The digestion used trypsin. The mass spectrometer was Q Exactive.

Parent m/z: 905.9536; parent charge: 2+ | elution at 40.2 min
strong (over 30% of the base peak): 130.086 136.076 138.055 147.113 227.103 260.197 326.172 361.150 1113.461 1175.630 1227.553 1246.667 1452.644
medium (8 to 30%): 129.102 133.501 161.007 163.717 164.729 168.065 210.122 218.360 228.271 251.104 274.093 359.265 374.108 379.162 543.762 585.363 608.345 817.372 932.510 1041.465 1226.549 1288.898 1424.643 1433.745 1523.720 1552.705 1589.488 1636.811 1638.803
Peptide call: YSQWAGSVPDLPEVIK with a sodium ion in place of a proton (+21.982 Da) (unlocalised)
ID confidence: 90%
Interpreted peaks: 129.102 y1-H2O, 130.086 y1-NH3, 136.076 imm Y, 147.113 y1, 227.103 internal PE, 251.104 b2, 260.197 y2, 326.172 internal PEV, 359.265 y3, 361.150 b3-H2O, 379.162 b3, 585.363 y5, 932.510 y8, 1113.461 b10, 1175.630 y11, 1226.549 b11, 1227.553 b11 iso1, 1246.667 y12, 1424.643 a13, 1452.644 b13